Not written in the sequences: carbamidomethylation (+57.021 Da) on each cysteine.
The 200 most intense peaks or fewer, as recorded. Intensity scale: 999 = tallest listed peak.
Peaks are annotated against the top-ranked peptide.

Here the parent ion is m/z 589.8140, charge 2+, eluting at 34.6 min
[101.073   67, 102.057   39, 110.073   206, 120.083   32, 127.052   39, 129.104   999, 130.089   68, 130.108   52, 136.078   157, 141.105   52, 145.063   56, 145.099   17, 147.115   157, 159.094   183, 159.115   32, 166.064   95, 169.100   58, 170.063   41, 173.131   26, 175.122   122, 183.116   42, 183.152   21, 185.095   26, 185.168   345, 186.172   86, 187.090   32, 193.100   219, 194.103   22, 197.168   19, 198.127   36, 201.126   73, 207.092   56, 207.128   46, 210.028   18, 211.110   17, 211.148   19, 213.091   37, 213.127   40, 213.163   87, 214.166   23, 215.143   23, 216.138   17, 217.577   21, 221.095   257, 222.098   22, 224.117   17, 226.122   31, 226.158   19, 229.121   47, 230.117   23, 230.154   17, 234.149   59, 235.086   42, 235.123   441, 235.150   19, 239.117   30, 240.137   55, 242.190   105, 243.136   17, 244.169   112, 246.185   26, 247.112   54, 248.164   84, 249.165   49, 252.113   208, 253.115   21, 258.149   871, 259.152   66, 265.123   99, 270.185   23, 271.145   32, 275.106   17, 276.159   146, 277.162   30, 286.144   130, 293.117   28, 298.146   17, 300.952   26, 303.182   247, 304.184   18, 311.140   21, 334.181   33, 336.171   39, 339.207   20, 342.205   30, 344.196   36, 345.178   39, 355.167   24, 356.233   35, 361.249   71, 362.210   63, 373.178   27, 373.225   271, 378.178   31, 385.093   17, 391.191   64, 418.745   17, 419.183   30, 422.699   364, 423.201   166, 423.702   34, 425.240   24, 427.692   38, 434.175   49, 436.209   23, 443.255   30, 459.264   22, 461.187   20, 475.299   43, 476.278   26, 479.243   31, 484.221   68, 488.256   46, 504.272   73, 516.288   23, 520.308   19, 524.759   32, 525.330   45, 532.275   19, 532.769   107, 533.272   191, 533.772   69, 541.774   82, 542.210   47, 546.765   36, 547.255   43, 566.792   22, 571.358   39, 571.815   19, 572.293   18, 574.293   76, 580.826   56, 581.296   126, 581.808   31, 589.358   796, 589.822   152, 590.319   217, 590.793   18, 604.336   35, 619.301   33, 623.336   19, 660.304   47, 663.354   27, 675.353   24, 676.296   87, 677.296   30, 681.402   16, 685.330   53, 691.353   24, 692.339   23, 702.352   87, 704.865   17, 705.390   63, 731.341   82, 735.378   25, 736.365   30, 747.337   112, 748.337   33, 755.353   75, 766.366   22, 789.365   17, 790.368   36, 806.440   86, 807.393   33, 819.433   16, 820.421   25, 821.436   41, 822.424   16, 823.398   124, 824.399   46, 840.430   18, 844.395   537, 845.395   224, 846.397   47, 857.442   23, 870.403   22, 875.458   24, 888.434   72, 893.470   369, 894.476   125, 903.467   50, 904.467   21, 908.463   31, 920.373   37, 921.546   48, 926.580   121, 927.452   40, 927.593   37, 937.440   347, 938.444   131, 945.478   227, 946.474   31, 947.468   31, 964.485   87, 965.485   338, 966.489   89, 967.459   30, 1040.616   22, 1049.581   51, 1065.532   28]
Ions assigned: y1 +K (147.115), y2 +E (276.159), y3 +D (391.191), y4 +I (504.272), y5 +D (619.301), y6 +F (766.366), y7 +G (823.398), y8 +N (937.440), y9 +K (1065.532), y9^2+ (533.272), b2 +IK (242.190), b3 +N (356.233), b6 +GFD (675.353), b8 +ID (903.467), y1-H2O (129.104), y1-NH3 (130.089), y2-H2O (258.149), y3-H2O (373.178), y9-NH3^2+ (524.759), b3-NH3 (339.207), parent-NH3^2+ (581.296), E immonium (102.057), F immonium (120.083), y1-H2O 13C (130.108), y2-H2O 13C (259.152), y2 13C (277.162), y9^2+ 13C (533.772), y7 13C (824.399), b8 13C (904.467), y8 13C (938.444)
Best candidate: IKNGFDIDEK
Conf.: 99%
Modifications: none
Chemical formula: C52H83N13O18
Calculated monoisotopic mass: 1177.5979 Da
Precursor mass error: +13.2 ppm
Bond coverage: 9 of 9
Protein: Uncharacterized protein (CNY62_02905, A0A291BW23)
Location: 1099-1108
Species: Brochothrix thermosphacta
Further peaks fit a co-eluting peptide: GYLPAEEDQR/2 at m/z 589.29, with y1 (175.122), b2 (221.095), y2 (303.182), b3 (334.181), y4 (547.255), y5 (676.296), y6 (747.337), y7 (844.395)

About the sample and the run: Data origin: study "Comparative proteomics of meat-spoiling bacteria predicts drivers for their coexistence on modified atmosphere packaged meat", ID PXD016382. Experimental condition: material: bacterial cells; medium: meat simulation medium; time: exponential growth phase. Enzyme: trypsin. Acquisition: HCD on Q Exactive HF-X.